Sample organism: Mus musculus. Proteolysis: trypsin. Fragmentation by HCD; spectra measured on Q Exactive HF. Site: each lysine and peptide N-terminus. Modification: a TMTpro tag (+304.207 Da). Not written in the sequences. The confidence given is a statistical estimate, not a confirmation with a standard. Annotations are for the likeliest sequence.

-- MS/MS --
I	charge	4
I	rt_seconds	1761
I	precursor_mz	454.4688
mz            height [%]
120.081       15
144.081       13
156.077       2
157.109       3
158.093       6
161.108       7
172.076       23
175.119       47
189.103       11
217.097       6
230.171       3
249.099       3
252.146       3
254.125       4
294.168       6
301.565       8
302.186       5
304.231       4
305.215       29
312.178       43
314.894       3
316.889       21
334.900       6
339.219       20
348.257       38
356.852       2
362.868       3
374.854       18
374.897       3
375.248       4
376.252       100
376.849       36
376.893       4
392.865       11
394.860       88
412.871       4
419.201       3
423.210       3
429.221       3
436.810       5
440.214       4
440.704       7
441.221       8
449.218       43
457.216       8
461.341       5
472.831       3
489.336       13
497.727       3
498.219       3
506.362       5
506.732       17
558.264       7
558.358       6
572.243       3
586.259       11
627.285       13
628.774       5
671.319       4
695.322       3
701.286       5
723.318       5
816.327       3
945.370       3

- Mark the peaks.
  175.12: y1 +R
312.18: y2 +H
441.22: y3 +E
627.29: y5 +GE
449.22: y7²⁺ +NR
506.73: y8²⁺ +D
376.25: b1 +A
489.34: b2 +L
157.11: y1-H2O
158.09: y1-NH3
294.17: y2-H2O
423.21: y3-H2O
440.21: y7-H2O²⁺
440.70: y7-NH3²⁺
497.73: y8-H2O²⁺
498.22: y8-NH3²⁺
671.32: y11-H3PO4²⁺
558.36: b3-H3PO4
348.26: a1
461.34: a2
457.22: internal NRGE
120.08: imm F
305.22: intact tag

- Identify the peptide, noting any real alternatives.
  1) ALS(+79.97)FDNRGEEHR	almost certain

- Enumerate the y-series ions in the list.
  y1, y2, y3, y5, y7 and y8.

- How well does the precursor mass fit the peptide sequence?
  Since the calculated m/z is 454.4681, the error works out to +1.5 ppm.

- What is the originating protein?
  Protein kinase C epsilon type (Prkce, P16054), residues 366 to 377.

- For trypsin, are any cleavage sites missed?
  1 (after R7).